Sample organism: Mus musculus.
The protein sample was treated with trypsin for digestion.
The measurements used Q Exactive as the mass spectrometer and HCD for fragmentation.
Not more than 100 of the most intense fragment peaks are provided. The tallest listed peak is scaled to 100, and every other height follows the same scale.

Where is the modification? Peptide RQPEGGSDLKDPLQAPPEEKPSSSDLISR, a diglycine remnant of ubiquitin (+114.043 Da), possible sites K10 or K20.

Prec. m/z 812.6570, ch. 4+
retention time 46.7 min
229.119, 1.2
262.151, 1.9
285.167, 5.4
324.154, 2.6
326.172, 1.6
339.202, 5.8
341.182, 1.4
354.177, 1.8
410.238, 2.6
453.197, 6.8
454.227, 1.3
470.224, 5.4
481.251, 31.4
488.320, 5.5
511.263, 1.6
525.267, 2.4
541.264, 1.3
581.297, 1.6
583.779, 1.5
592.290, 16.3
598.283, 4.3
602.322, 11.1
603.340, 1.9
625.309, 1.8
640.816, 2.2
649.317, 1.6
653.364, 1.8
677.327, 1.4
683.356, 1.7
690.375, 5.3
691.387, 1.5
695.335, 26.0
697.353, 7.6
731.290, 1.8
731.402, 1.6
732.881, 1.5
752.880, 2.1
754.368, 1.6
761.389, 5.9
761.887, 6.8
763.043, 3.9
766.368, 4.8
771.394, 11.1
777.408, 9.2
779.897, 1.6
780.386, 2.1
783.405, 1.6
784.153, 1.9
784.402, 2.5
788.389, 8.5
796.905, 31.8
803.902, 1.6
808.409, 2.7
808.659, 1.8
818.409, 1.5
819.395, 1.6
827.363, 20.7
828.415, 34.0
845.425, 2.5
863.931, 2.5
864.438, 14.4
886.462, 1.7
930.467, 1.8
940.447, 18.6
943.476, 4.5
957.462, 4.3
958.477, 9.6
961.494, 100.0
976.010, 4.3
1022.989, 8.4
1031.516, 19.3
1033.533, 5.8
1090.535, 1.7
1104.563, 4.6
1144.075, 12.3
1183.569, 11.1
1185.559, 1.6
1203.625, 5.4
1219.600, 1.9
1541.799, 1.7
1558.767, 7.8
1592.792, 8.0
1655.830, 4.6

The peptide is RQPEGGSDLKDPLQAPPEEK(gg)PSSSDLISR; the site is K20. Judged by b11^2 at 592.290, b15^2 at 796.905 and y14^2 at 828.415, the fit is to K20 and not to K10.

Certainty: 99%
Peak identities: {"961.494": "y9", "828.415": "y14^2", "796.905": "b15^2", "481.251": "y9^2", "695.335": "int. PPEEK(gg)", "827.363": "b8", "940.447": "b9", "592.290": "b11^2", "864.438": "y8", "1144.075": "b20^2", "602.322": "y10^2", "1183.569": "b11", "958.477": "b18^2", "777.408": "y7", "788.389": "b15-17^2", "1022.989": "b19^2", "1592.792": "b15", "1558.767": "y13", "697.353": "b13^2", "453.197": "int. PPEE", "761.887": "b14^2 iso1", "761.389": "b14^2", "339.202": "int. PLQ", "488.320": "y4", "285.167": "b2", "1203.625": "y10", "690.375": "y6", "1655.830": "y14", "943.476": "y9-18", "598.283": "int. PEEK(gg)", "976.010": "y17-17^2", "763.043": "b20^3", "808.409": "precursor-17^4", "324.154": "int. PPE", "410.238": "int. PLQA", "845.425": "b16^2", "863.931": "y15^2", "640.816": "b12^2", "752.880": "b14-17^2", "603.340": "y5", "262.151": "y2", "625.309": "b6", "808.659": "precursor-17^4 iso1", "1090.535": "y19^2", "779.897": "y13^2", "326.172": "int. DPL", "819.395": "y14-18^2", "511.263": "b4", "583.779": "b11-17^2", "341.182": "int. KDP", "454.227": "int. DPLQ", "229.119": "int. DL"}